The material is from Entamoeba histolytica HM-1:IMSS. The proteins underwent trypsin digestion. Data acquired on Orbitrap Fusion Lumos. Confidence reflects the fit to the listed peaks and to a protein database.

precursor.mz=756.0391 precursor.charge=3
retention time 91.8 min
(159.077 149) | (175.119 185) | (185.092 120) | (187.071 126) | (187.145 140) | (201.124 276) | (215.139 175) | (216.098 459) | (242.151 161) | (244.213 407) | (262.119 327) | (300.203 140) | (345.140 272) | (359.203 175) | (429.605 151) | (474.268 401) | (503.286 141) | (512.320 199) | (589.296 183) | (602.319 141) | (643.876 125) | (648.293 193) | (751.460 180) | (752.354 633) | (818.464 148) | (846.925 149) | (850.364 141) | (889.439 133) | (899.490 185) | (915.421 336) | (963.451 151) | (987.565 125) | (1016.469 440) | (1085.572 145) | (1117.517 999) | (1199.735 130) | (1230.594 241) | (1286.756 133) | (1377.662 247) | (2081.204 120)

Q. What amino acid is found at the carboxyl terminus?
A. Arginine, written R.

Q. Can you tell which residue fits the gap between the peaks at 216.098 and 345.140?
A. A difference of 129.042 is observed; it matches glutamate (E), residue mass 129.043.

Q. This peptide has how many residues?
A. 19 residues in total.

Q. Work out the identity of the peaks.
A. 175.119 is y1, 474.268 is y4, 589.296 is y5, 752.354 is y6, 915.421 is y7, 1016.469 is y8, 1117.517 is y9, 1230.594 is y10, 1377.662 is y11, 216.098 is b2, 345.140 is b3, 648.293 is b6, 889.439 is b8, 187.145 is internal-IT-CO, 215.139 is internal-IT, 242.151 is internal-IQ

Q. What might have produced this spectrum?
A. TNEVGFIQFITTYYDELGR
Probability correct: 99%

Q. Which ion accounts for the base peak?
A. m/z 1117.517: y9, the last 9 residues (TTYYDELGR), charge 1+.

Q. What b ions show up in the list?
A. b2, b3, b6 and b8.

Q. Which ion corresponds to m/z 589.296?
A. At m/z 589.296 the ion is y5, which denotes the last 5 residues (DELGR), charge 1+.